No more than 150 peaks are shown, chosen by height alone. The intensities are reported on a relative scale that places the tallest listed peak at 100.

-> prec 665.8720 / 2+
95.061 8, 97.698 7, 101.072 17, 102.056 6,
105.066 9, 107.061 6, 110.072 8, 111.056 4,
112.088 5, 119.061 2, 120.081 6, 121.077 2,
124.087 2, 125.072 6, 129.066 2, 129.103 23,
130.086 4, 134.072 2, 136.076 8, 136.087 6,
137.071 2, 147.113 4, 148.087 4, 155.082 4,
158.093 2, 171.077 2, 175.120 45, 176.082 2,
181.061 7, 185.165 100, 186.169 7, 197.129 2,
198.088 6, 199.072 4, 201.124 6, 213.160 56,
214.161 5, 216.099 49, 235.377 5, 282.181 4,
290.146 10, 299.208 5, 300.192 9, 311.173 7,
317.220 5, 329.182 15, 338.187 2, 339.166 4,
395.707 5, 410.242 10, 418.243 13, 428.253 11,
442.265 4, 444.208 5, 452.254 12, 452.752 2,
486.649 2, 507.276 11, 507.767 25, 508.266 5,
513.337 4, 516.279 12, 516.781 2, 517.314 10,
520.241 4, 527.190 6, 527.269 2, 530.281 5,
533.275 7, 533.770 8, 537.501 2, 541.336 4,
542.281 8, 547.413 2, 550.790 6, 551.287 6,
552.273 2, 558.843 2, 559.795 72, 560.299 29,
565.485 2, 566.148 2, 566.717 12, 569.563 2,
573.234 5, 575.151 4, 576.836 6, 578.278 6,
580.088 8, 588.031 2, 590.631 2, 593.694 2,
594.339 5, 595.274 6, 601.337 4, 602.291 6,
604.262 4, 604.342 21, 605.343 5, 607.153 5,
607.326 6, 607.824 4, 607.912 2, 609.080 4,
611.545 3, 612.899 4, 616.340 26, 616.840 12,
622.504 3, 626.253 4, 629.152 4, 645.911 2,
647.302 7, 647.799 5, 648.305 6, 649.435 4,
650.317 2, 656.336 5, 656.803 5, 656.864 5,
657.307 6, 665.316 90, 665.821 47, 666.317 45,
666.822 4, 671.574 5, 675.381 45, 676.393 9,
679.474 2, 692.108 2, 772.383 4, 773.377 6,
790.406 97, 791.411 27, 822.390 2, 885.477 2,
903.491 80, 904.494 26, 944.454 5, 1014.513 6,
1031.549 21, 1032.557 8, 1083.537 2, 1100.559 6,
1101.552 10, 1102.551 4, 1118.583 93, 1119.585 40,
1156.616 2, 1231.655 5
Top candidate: VLSQLDASVKDR
Probability correct: 99%
Modifications: none | Chemical formula: C56H99N17O20 | Precursor mass error: +3.2 ppm | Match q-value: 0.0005 | From protein: Myosin phosphatase Rho-interacting protein (Mprip, Q5SWZ5) | Protein positions: 1816-1827 | Species: Mus musculus | Measured neutral mass: 1329.729 Da
Identified fragments: 101.072 imm Q | 112.088 imm R-NH3 | 158.093 y1-NH3 | 175.120 y1 | 185.165 a2 | 186.169 a2 isotope | 198.088 internal SQ-H2O | 201.124 internal LS | 213.160 b2 | 214.161 b2 isotope | 216.099 internal SQ | 282.181 b3-H2O | 290.146 y2 | 300.192 b3 | 311.173 internal LSQ-H2O | 329.182 internal LSQ | 395.707 y7++ | 410.242 b4-H2O | 418.243 y3 | 428.253 b4 | 442.265 internal LSQL | 444.208 internal SQLD | 452.254 y8++ | 452.752 y8++ isotope | 507.276 y9-H2O++ | 507.767 y9-NH3++ | 508.266 y9-NH3++ isotope | 513.337 a5 | 516.279 y9++ | 516.781 y9++ isotope | 517.314 y4 | 541.336 b5 | 550.790 y10-H2O++ | 551.287 y10-H2O++ isotope | 559.795 y10++ | 560.299 y10++ isotope | 604.342 y5 | 605.343 y5 isotope | 607.326 y11-H2O++ | 607.824 y11-H2O++ isotope | 616.340 y11++ | 616.840 y11++ isotope | 656.864 precursor-H2O++ | 675.381 y6 | 773.377 y7-NH3 | 790.406 y7 | 791.411 y7 isotope | 885.477 y8-H2O | 903.491 y8 | 904.494 y8 isotope | 1031.549 y9 | 1032.557 y9 isotope | 1101.552 y10-NH3 | 1102.551 y10-NH3 isotope | 1118.583 y10 | 1119.585 y10 isotope | 1156.616 b11

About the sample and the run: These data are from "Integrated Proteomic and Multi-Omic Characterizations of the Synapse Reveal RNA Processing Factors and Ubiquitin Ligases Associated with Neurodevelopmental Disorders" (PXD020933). The study's record names Homo sapiens and Mus musculus. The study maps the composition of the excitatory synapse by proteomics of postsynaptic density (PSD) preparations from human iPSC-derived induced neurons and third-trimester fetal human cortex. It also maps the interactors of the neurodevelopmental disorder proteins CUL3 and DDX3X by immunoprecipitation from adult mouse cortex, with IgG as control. Sample conditions: material: cortex; genotype: wild type; treatment: immunoprecipitation with anti-CUL3; time: adult; extract: immunoprecipitate. Protease for the digest: trypsin. Setup: Q Exactive, HCD.